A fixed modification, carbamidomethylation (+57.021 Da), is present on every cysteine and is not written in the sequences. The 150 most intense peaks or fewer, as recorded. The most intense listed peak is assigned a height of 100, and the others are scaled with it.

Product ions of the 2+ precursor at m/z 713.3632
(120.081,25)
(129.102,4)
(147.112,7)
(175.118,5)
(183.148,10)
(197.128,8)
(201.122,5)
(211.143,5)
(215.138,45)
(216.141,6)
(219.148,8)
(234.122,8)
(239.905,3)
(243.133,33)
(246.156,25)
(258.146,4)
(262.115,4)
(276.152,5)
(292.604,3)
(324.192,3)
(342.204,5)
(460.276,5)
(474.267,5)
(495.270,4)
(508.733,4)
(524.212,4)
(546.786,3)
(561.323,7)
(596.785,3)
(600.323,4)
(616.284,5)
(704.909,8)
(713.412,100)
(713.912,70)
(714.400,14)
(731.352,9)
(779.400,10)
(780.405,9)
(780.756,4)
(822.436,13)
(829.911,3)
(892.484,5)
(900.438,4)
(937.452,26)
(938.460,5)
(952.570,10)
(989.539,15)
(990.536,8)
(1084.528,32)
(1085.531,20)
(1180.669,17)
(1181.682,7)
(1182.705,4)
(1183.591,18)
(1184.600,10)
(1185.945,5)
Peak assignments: y1 = 147.112 | y2 = 276.152 | y4 = 460.276 | y5 = 561.323 | y7 = 822.436 | y8 = 937.452 | y9 = 1084.528 | y10 = 1183.591 | b2 = 243.133 | b3 = 342.204 | y1-H2O = 129.102 | y2-H2O = 258.146 | b3-H2O = 324.192 | a2 = 215.138 | internal NF-CO = 234.122 | internal NF = 262.115 | internal FDNF = 524.212 | immonium F = 120.081 | a2 M+1 = 216.141 | y8 M+1 = 938.460 | y9 M+1 = 1085.531 | y10 M+1 = 1184.600
Match: EIVFDNFTALEK
How sure: almost certain, 99%
Alternative assignments: none
Mods: none; Chemical formula: C66H100N14O21; Intensity explained: 42%; Bond coverage: 8 of 11; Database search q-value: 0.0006; Species: Caenorhabditis elegans; Neutral mass: 1424.712 Da

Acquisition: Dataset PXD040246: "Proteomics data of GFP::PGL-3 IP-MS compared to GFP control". Species: Caenorhabditis elegans. Sample details: material: embryos; treatment: heat stress (26 °C); extract: GFP-Trap immunoprecipitation. Digestion: trypsin. Instrument: Orbitrap Exploris 480; fragmentation: HCD.